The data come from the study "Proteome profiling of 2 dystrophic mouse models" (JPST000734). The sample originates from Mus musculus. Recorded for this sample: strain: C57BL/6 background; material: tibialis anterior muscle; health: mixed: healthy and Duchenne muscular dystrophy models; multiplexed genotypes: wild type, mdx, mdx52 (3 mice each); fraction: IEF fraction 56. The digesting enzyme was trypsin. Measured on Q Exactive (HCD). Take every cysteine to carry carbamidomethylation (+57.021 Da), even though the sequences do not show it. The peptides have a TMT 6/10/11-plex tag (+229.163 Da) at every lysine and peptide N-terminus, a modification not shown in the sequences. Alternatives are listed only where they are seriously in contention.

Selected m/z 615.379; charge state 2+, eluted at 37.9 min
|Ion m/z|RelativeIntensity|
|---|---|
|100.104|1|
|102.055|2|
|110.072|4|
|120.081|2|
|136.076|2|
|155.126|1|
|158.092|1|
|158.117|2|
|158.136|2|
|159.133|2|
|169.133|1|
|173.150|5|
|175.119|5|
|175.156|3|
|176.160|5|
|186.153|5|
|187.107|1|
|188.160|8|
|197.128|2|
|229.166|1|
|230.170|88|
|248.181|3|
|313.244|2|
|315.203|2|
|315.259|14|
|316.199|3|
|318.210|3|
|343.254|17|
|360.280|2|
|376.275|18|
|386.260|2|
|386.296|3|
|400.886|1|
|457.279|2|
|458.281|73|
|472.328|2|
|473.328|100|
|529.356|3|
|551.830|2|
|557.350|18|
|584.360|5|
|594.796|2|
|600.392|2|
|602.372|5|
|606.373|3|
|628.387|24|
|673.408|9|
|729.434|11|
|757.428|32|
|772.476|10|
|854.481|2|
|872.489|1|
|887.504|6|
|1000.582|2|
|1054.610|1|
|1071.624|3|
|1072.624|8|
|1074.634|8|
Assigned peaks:
| m/z | ion |
|---|---|
| 376.275 | y1 |
| 473.328 | y2 |
| 602.372 | y3 |
| 673.408 | y4 |
| 772.476 | y5 |
| 887.504 | y6 |
| 343.254 | b1 |
| 458.281 | b2 |
| 557.350 | b3 |
| 628.387 | b4 |
| 757.428 | b5 |
| 854.481 | b6 |
| 584.360 | y3-H2O |
| 315.259 | a1 |
| 529.356 | a3 |
| 600.392 | a4 |
| 729.434 | a5 |
| 606.373 | parent-H2O²⁺ |
| 102.055 | imm. E |
| 230.170 | cleaved tag |
Possible peptides:
1. LDVAEPK [almost certain, 99%]
Mods: only the fixed ones
Elemental formula: C50[13C]8H98N10[15N]2O16
Monoisotopic mass: 1228.7433 Da
Intensity explained: 81%
Bonds covered: 6 of 6
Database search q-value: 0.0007
Species: Mus musculus